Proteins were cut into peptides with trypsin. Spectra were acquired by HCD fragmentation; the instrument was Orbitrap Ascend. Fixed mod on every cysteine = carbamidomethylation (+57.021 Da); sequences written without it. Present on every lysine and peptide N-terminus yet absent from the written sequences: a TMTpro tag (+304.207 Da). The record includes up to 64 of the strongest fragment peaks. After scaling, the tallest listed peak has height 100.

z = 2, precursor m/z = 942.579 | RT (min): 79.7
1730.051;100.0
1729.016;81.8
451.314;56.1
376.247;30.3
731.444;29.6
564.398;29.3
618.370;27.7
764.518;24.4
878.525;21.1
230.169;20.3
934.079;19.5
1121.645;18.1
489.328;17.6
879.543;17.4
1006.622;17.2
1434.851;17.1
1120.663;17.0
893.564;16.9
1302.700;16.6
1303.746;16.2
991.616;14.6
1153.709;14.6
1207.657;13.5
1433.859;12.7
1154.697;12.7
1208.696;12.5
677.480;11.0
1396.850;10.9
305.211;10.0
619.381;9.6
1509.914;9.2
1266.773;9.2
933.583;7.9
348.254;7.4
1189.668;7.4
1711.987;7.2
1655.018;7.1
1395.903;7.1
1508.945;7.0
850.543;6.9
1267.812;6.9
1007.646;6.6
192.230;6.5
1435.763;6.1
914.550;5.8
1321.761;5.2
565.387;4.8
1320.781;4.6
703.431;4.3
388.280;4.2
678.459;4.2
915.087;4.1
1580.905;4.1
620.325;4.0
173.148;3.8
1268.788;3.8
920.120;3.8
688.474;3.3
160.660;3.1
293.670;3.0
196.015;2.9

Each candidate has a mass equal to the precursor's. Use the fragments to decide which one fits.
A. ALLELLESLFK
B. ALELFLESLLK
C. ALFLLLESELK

Best fit: B

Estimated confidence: confident, 99%
Peak annotations: 305.21 cleaved tag, 348.25 a1+, 376.25 b1+, 451.31 y1+, 489.33 b2+, 564.40 y2+, 618.37 b3+, 677.48 y3+, 731.44 b4+, 764.52 y4+, 878.53 b5+, 893.56 y5+, 933.58 p-H2O++, 934.08 p-NH3++, 991.62 b6+, 1006.62 y6+, 1120.66 b7+, 1153.71 y7+, 1189.67 b8-H2O+, 1266.77 y8+, 1320.78 b9+, 1433.86 b10+, 1434.85 b10+ 13C, 1508.95 y10+